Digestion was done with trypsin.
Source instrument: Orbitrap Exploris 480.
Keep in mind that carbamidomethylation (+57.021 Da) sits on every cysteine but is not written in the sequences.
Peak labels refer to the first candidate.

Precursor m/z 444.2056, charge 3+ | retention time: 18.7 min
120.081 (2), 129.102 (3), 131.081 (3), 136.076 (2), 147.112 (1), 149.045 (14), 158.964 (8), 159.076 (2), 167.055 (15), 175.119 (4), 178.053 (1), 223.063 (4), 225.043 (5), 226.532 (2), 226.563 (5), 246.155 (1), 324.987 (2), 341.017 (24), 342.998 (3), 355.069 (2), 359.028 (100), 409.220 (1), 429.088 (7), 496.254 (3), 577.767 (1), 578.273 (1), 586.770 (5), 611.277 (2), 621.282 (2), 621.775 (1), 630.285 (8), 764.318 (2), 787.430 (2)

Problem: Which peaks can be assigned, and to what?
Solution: 175.119 y1+, 246.155 y2+, 409.220 y3+, 496.254 y4+, 611.277 y5+, 586.770 y9++, 630.285 y10++, 159.076 b2+, 577.767 y9-H2O++, 621.282 y10-H2O++, 621.775 y10-NH3++, 131.081 a2+, 120.081 F immonium, 136.076 Y immonium, 578.273 y9-H2O++ iso1

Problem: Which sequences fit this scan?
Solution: ASFREEDSYAR
Estimated probability: 99%

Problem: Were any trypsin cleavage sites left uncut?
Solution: Missed cleavages: 1; C-terminal to R4.

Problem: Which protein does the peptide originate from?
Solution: AP-1 complex subunit gamma (DAEQUDRAFT_731892, A0A165LZ88, Daedalea quercina), residues 35 to 45 (shared; other genes: 1).

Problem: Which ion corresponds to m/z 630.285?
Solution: It is y10++ at m/z 630.285: the last 10 residues (SFREEDSYAR), charge 2+.